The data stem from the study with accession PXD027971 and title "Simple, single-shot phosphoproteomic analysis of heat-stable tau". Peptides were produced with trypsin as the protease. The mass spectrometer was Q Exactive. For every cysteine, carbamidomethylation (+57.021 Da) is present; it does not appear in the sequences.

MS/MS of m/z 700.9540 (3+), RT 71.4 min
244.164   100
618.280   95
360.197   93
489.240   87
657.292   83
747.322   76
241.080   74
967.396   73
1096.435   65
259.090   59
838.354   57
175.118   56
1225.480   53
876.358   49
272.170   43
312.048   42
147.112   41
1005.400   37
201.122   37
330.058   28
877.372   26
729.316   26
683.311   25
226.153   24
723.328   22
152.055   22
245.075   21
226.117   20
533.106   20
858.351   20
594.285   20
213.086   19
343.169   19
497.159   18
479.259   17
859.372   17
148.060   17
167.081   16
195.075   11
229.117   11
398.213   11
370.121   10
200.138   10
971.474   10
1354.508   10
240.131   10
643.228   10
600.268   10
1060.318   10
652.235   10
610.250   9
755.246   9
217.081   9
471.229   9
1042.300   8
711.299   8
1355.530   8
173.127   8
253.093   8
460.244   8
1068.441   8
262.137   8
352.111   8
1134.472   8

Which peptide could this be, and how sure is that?
DLIHDQ[Deamidated]DEEEEEEEGQR (99%)

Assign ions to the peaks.
175.118: y1
201.122: a2
217.081: internal-DQ[Deamidated]-CO
229.117: b2
240.131: b4^2+
241.080: internal-EE-H2O
245.075: internal-DQ[Deamidated]
253.093: internal-HD
259.090: internal-EE
343.169: y3-NH3
360.197: y3
471.229: y4-H2O
479.259: b4
489.240: y4
497.159: internal-HDQ[Deamidated]D
594.285: b5
600.268: y5-H2O
618.280: y5
723.328: b6
729.316: y6-H2O
747.322: y6
838.354: b7
858.351: y7-H2O
876.358: y7
967.396: b8
1005.400: y8
1068.441: a9
1096.435: b9
1225.480: b10